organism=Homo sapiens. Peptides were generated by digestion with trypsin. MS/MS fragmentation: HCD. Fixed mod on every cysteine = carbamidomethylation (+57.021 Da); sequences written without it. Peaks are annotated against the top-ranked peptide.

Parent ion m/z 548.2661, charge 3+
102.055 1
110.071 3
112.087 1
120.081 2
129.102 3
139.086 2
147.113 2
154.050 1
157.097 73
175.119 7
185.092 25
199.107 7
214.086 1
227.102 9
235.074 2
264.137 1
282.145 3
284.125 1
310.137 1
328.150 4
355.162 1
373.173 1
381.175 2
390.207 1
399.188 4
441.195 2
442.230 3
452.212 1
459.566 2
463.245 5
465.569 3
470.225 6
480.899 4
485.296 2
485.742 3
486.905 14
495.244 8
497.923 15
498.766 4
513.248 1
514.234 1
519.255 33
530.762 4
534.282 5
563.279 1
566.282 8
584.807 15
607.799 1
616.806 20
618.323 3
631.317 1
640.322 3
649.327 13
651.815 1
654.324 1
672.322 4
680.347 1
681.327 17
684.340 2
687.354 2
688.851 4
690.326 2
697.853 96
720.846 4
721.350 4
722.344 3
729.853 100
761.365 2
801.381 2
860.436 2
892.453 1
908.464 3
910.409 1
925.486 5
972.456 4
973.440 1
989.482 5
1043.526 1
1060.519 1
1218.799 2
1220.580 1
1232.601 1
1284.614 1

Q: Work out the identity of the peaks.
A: 175.119 y1 +R, 989.482 y8, 495.244 y8++, 1060.519 y9 +A, 530.762 y9++, 566.282 y10++ +A, 1232.601 y11 +T, 616.806 y11++, 681.327 y12++ +E, 729.853 y13++ +P, 486.905 y13+++, 519.255 y14+++ +P, 185.092 b2 +SP, 282.145 b3 +P, 485.296 y4-CH4SO, 925.486 y8-CH4SO, 972.456 y8-NH3, 463.245 y8-CH4SO++, 498.766 y9-CH4SO++, 534.282 y10-CH4SO++, 584.807 y11-CH4SO++, 607.799 y11-H2O++, 649.327 y12-CH4SO++, 672.322 y12-H2O++, 697.853 y13-CH4SO++, 720.846 y13-H2O++, 264.137 b3-H2O, 157.097 a2, 199.107 internal-PE-CO, 227.102 internal-PE, 310.137 internal-PET-H2O, 328.150 internal-PET, 373.173 internal-ETAA, 399.188 internal-PETA, 441.195 internal-PVED, 470.225 internal-PETAA, 102.055 Imm-E, 112.087 Imm-R-NH3, 721.350 y13-H2O++ 13C

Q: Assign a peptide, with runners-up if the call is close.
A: {"SPPETAAPVEDM[Oxidation]ARR": "very high"}